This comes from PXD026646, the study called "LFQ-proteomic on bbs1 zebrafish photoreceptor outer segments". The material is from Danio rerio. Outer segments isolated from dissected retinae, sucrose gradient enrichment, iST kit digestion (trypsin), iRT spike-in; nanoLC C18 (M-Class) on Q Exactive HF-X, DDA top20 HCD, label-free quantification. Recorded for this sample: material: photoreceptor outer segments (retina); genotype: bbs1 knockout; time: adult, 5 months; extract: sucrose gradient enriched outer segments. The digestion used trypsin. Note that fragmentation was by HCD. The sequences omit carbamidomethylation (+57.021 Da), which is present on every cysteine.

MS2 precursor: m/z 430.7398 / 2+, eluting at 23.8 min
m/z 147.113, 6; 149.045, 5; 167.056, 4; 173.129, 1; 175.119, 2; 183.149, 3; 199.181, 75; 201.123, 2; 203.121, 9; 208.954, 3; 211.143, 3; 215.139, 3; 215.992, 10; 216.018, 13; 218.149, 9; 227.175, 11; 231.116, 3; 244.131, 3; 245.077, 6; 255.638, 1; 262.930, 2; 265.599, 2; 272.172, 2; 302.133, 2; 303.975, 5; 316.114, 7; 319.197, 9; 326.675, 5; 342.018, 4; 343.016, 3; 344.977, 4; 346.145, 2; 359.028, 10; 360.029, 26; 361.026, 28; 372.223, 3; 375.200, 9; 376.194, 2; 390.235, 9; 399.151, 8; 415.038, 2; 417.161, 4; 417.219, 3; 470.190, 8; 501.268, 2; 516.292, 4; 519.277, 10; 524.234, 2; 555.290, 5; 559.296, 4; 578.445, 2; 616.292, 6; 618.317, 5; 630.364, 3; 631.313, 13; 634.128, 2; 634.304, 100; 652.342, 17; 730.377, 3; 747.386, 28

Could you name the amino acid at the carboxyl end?
It is lysine (K).

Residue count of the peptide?
Length: 8 residues.

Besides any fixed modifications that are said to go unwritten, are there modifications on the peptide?
The answer is no.

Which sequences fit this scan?
LIDEATAK (high)

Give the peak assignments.
y1 147.113 | a2 199.181 | y2-17 201.123 | y2 218.149 | b2 227.175 | int. ATA 244.131 | int. DE 245.077 | int. EAT 302.133 | int. DEA 316.114 | y3 319.197 | y4-18 372.223 | y4 390.235 | int. DEAT 417.161 | y5-18 501.268 | y5 519.277 | y6-18 616.292 | y6 634.304 | y7 747.386

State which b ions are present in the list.
b2.